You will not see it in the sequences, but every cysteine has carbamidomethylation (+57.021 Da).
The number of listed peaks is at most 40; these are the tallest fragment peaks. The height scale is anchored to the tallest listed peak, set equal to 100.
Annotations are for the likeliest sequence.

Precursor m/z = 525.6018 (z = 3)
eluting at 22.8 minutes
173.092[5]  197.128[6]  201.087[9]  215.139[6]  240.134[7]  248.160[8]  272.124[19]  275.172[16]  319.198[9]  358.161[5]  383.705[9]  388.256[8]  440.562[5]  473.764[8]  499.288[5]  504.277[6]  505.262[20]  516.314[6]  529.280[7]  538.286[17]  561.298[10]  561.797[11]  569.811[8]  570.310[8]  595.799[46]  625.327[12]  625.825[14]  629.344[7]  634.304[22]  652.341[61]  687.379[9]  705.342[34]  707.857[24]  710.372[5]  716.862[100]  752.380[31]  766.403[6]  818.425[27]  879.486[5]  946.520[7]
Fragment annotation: {"248.160": "y2 +TK", "319.198": "y3 +A", "505.262": "y5 +GE", "634.304": "y6 +E", "705.342": "y7 +A", "818.425": "y8 +L", "946.520": "y9 +K", "473.764": "y9 2+", "538.286": "y10 2+ +E", "595.799": "y11 2+ +D", "652.341": "y12 2+ +L", "716.862": "y13 2+ +E", "752.380": "y14 2+ +A", "272.124": "b3 +AAE", "529.280": "y10-H2O 2+", "707.857": "y13-H2O 2+", "173.092": "internal AT", "201.087": "internal AE", "358.161": "internal ELD"}
Ranked matches: {"AAELDEKLAEGEATK": 0.99}
Modified residues: none
Molecular formula: C66H111N17O27
Calculated monoisotopic mass: 1573.7835 Da
Share of listed intensity explained: 73%
Bond coverage: 12 of 14
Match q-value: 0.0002
From protein: Cilia- and flagella-associated protein 53 (CFAP53, A8IRJ7)
Position in protein: 438-452
Precursor neutral mass: 1573.784 Da
Residues the ladder does not order: G11-E12, T14-K15

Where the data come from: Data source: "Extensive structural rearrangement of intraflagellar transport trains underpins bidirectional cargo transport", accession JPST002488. Species sampled: Chlamydomonas reinhardtii. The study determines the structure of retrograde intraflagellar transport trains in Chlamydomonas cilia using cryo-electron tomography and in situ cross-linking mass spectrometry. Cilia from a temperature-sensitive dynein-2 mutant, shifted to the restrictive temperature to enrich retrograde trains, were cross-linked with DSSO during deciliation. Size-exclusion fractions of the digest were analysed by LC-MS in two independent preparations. Conditions of this sample: strain: CC-4422 (dhc1b-3, mt+); genotype: dhc1b-3 temperature-sensitive dynein-2 heavy chain mutant; material: cilia; treatment: 34 °C for 10 hours, in situ DSSO cross-linking; medium: Tris-acetate-phosphate (TAP); extract: DSSO cross-linked peptides, size exclusion chromatography fraction; fraction: SEC C4. Protein cleavage by trypsin. Acquisition instrument: Orbitrap Eclipse.